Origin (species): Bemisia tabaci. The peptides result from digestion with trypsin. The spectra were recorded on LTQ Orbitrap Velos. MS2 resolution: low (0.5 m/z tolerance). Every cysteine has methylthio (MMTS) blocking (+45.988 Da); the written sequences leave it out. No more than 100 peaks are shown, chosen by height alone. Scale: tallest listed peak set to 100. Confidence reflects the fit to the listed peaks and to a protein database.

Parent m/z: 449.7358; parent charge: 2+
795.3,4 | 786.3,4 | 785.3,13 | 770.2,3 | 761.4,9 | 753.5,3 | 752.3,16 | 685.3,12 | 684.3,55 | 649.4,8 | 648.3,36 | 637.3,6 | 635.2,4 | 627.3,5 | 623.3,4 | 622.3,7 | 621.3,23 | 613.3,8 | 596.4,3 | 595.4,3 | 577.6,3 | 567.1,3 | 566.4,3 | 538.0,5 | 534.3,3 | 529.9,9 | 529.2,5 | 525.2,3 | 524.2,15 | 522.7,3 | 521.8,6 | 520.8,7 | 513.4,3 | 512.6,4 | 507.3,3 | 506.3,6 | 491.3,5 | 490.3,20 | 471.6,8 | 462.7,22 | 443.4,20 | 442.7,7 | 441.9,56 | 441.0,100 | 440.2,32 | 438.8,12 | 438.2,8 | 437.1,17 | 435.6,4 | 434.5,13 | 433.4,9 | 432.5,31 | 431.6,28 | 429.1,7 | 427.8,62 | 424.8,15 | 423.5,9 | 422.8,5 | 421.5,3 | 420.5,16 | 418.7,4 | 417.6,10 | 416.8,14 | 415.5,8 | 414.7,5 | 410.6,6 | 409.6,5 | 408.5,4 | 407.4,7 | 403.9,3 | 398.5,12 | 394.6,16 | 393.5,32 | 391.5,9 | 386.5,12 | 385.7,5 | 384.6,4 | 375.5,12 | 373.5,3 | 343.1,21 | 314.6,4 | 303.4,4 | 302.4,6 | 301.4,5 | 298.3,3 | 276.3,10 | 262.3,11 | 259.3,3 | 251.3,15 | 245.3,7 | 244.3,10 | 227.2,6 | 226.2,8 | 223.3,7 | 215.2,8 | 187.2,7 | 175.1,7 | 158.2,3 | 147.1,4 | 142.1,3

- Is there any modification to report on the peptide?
  No, nothing to report.

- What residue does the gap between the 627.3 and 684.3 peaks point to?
  The difference is 57.0, which corresponds to glycine (G), residue mass 57.0.

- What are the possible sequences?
  LTGHDIDK
Certainty: 0.99
Close rivals: none found

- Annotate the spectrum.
  m/z 441.0: parent-H2O²⁺
m/z 684.3: y6
m/z 393.5: y7²⁺
m/z 490.3: y4
m/z 752.3: b7
m/z 524.2: b5
m/z 785.3: y7
m/z 685.3: y6 13C
m/z 215.2: b2
m/z 187.2: a2
m/z 637.3: b6
m/z 506.3: b5-H2O
m/z 491.3: y4 13C
m/z 627.3: y5
m/z 147.1: y1
m/z 786.3: y7 13C
m/z 525.2: b5 13C
m/z 753.5: b7 13C